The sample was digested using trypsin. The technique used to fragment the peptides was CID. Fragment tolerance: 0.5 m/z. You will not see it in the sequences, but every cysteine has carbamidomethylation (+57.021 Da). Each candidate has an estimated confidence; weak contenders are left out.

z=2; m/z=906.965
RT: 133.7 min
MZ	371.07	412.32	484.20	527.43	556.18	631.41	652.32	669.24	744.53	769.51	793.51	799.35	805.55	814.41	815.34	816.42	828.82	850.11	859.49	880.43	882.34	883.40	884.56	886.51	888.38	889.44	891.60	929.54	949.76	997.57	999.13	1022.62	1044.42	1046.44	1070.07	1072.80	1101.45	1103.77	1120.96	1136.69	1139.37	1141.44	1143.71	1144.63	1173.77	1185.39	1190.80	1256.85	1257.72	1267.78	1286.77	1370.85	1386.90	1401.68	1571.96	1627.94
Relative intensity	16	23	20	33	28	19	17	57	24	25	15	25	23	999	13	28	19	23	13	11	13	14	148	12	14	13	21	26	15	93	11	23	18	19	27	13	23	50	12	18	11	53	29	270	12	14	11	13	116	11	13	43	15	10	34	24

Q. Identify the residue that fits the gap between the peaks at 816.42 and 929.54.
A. That is a gap of 113.12, so it matches leucine or isoleucine (L/I) (residue mass 113.08).

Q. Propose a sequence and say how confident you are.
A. NAPCIIFIDEIDAVGR[+10.0083] - almost certain

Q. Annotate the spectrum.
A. y4 (412.32), y5 (527.43), b5 (556.18), y7 (769.51), b7-NH3 (799.35), y14-H2O^2 (805.55), y14^2 (814.41), b7 (816.42), y15^2 (850.11), y8 (884.56), b8 (929.54), y9 (997.57), y10 (1144.63), y11 (1257.72), y12 (1370.85), b12 (1401.68), b14 (1571.96), y14 (1627.94)

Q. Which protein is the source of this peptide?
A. ATP-dependent zinc metalloprotease FtsH (ftsH, A0A0H3KEJ6), residues 256 to 271.